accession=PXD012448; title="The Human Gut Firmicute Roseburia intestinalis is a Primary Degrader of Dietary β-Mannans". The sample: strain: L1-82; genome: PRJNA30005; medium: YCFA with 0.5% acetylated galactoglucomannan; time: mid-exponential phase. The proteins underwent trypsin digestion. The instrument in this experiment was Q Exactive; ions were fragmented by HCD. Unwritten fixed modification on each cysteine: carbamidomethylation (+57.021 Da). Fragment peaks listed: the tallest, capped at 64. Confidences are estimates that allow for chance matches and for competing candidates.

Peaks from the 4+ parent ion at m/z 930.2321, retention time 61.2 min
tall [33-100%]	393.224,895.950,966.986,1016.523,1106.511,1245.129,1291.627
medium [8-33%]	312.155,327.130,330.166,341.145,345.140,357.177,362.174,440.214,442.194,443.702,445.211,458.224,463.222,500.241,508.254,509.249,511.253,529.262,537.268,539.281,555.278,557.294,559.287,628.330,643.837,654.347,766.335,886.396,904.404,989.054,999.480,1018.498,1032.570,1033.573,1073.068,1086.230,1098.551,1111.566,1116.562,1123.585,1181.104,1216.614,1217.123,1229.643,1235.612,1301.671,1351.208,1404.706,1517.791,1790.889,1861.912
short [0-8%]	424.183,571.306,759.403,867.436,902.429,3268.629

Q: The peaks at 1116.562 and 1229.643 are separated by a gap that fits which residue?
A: Difference 113.081, in line with leucine or isoleucine (L/I) (residue mass 113.084).

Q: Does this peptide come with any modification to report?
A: Yes, it has oxidation on M3.

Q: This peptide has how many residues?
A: It has 35 residues.

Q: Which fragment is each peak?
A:
- y3 +AFR, 393.22
- y4 +D, 508.25
- y6 +EE, 766.34
- y9 +PKD, 1106.51
- y11 +GK, 1291.63
- y12 +L, 1404.71
- y13 +I, 1517.79
- y13++, 759.40
- y15++ +SE, 867.44
- y16 +G, 1790.89
- y16++, 895.95
- y17 +A, 1861.91
- y18++ +A, 966.99
- y19++ +V, 1016.52
- y20++ +I, 1073.07
- y21++ +T, 1123.59
- y22++ +D, 1181.10
- y23++ +A, 1216.61
- y24++ +G, 1245.13
- y25++ +I, 1301.67
- y26++ +V, 1351.21
- b3 +TLM(+15.99), 362.17
- b4 +T, 463.22
- b8, 904.40
- b10 +LV, 1116.56
- b11 +I, 1229.64
- b4-H2O, 445.21
- b8-H2O, 886.40
- b9-H2O, 999.48
- b10-H2O, 1098.55
- int DTL-H2O, 312.16
- int QDT-H2O, 327.13
- int DTL, 330.17
- int PQD, 341.15
- int QDT, 345.14
- int IGAD, 357.18
- int TPQD, 442.19
- int QDTL, 458.22
- int PQDTL, 555.28
- int PQDTLV, 654.35
- y23++ 13C, 1217.12

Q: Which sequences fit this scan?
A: TLM(+15.99)TPQDTLVIGADTIVAAGSEILGKPKDEEDAFR
Certainty: 0.99

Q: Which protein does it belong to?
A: dTTP/UTP pyrophosphatase (maf, C7GAA4), residues 68 to 102.

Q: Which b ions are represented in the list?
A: b3, b4, b8, b10 and b11.

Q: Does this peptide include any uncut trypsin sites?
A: The number of missed sites is 1: after K28.